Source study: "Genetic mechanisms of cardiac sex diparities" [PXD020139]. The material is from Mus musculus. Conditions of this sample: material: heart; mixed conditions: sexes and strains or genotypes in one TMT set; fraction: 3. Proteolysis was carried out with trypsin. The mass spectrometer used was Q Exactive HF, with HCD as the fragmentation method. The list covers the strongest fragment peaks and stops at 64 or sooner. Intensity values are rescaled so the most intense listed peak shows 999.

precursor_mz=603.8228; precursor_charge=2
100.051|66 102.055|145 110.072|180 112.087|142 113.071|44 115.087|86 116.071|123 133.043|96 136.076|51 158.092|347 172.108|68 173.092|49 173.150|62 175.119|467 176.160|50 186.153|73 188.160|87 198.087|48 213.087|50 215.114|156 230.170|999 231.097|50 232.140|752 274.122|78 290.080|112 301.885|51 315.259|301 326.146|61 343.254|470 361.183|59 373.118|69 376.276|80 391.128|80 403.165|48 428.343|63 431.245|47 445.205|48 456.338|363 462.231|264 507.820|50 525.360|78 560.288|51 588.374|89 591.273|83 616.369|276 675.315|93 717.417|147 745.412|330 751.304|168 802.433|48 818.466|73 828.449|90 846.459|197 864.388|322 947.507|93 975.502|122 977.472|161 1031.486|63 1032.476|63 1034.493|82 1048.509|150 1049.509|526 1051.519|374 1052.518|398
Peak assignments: y_1 175.119; y_2 232.140; y_3 361.183; y_4 462.231; y_5 591.273; y_6 751.304; y_7 864.388; b_1 343.254; b_2 456.338; b_3 616.369; b_4 745.412; b_5 846.459; b_6 975.502; y_1-NH3 158.092; y_2-NH3 215.114; y_4-NH3 445.205; b_5-H2O 828.449; a_1 315.259; a_2 428.343; a_3 588.374; a_4 717.417; a_5 818.466; a_6 947.507; int(ET-H2O) 213.087; int(ET) 231.097; int(LC[Carbamidomethyl]) 274.122; int(C[Carbamidomethyl]E) 290.080; int(C[Carbamidomethyl]ET-H2O) 373.118; int(C[Carbamidomethyl]ET) 391.128; int(LC[Carbamidomethyl]E) 403.165; imm(E) 102.055; imm(R-NH3) 112.087; imm(C(cam)) 133.043; tag ion 230.170
Call: [TMT6plex]-LLC[Carbamidomethyl]ETEGR, firm, 99%
Chemical formula: C47[13C]4H88N13[15N]O17S
Calculated mass: 1205.6277 Da
Error: +2.8 ppm
Backbone bonds with an ion: 7 of 7
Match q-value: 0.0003
Source protein: Myosin-binding protein C, cardiac-type (Mybpc3, O70468)
Taxon: Mus musculus
Precursor neutral mass: 1205.631 Da
Residues whose order the peaks leave open: none